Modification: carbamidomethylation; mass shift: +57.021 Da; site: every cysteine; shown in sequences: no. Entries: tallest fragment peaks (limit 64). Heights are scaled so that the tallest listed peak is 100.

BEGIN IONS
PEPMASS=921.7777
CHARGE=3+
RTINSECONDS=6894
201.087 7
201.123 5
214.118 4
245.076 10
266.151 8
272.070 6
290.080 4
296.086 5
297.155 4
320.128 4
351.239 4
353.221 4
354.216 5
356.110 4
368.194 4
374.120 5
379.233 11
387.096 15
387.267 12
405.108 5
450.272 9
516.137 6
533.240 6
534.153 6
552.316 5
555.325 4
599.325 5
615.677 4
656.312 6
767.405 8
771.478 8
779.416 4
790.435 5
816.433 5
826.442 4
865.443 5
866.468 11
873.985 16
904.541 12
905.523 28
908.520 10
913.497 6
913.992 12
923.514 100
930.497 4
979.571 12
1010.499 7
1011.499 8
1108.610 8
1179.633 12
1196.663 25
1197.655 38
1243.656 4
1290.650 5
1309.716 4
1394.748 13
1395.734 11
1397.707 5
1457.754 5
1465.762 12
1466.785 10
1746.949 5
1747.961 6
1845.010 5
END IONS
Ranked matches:
- ECDEESGIPPALASQAEAHGVIDVLR (confidence 0.90)
Molecular formula: C116H187N33O43S
Calculated monoisotopic mass: 2762.3181 Da
Share of listed intensity explained: 35%
Protein match: Nucleoside diphosphate hydrolase protein (NUDIX) (Rmet_2237, Q1LL60)
Taxon: Cupriavidus metallidurans
Neutral mass: 2762.311 Da
Order taken from the database: E1-C2, E5-P9, P10-L12, S14-Q15, G20-D23, V24-R26
Ion assignments: 266.151 [int. PPA] | 272.070 [b2-H2O] | 290.080 [b2] | 356.110 [int. DEE-H2O] | 374.120 [int. DEE] | 379.233 [int. IPPA] | 387.096 [b3-H2O] | 387.267 [y3] | 405.108 [b3] | 450.272 [int. PPALA] | 516.137 [b4-H2O] | 534.153 [b4] | 771.478 [y7] | 816.433 [y16-H2O^2] | 873.985 [y17^2] | 908.520 [y8] | 913.497 [y18-H2O^2] | 913.992 [y18-NH3^2] | 979.571 [y9] | 1108.610 [y10] | 1179.633 [y11] | 1394.748 [y13] | 1465.762 [y14] | 1746.949 [y17] | 1747.961 [y17 iso1]

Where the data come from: Derived from Cupriavidus metallidurans CH34. The sample was digested using trypsin. Fragmentation: HCD; instrument: Orbitrap Exploris 480.